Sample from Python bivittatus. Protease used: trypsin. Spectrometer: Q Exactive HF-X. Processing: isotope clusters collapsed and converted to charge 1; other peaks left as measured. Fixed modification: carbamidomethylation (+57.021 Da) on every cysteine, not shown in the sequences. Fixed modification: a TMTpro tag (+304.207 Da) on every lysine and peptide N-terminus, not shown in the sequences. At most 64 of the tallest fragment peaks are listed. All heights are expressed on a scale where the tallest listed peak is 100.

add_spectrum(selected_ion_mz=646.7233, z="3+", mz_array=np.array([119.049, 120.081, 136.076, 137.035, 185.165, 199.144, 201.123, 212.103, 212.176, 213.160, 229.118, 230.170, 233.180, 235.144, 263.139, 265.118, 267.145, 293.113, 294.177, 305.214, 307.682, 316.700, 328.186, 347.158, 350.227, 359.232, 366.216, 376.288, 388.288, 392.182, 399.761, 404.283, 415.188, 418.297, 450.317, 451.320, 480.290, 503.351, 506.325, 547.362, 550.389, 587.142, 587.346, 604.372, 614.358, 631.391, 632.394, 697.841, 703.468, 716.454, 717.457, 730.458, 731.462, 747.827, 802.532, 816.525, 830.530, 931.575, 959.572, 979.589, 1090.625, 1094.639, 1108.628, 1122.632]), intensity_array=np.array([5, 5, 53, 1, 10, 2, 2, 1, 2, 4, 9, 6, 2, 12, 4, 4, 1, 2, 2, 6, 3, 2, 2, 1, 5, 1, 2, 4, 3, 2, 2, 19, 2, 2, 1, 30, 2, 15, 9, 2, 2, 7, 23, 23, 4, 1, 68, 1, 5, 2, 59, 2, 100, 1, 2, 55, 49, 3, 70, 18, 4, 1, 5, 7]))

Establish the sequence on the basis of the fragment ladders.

The precursor is at m/z 646.7233, its charge is 3+, and its neutral mass is 1937.148 Da.

We read the y series from the C-terminus, starting from water plus a proton (19.018):
y1 451.320: +432.302 = K(+304.21)
y2 604.372: +153.052 = H(+15.99)
y3 717.457: +113.085 = L/I
y4 816.525: +99.068 = V
y5 979.589: +163.064 = Y
y6 1108.628: +129.039 = E
Subtract the last y ion from the whole peptide (MH+): 829.53 = unidentified residues

With a proton (1.007) as the starting point, the b ladder from the N-terminus reads:
b1 404.283: +403.276 = V with the terminal +304.21
b2 503.351: +99.068 = V
b3 632.394: +129.043 = E
b4 731.462: +99.068 = V
b5 830.530: +99.068 = V
b6 959.572: +129.042 = E
b7 1122.632: +163.060 = Y

Peptide: VVEVVEYVLH(ox)K | calculated mass: 1937.148 Da. Note that the steps do not separate L from I.

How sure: good, 90%
Peak identities:
451.320,y1
604.372,y2
717.457,y3
359.232,y3^2+
816.525,y4
979.589,y5
1108.628,y6
404.283,b1
503.351,b2
632.394,b3
731.462,b4
830.530,b5
959.572,b6
1122.632,b7
587.346,y2-NH3
294.177,y2-NH3^2+
1090.625,y6-H2O
376.288,a1
703.468,a4
802.532,a5
931.575,a6
1094.639,a7
185.165,internal-VL-CO
199.144,internal-VV
201.123,internal-VE-CO
213.160,internal-VL
229.118,internal-VE
235.144,internal-YV-CO
263.139,internal-YV
265.118,internal-EY-CO
267.145,internal-LH(ox)
293.113,internal-EY
328.186,internal-VEV
366.216,internal-VLH(ox)
392.182,internal-VEY
136.076,imm(Y)
305.214,cleaved tag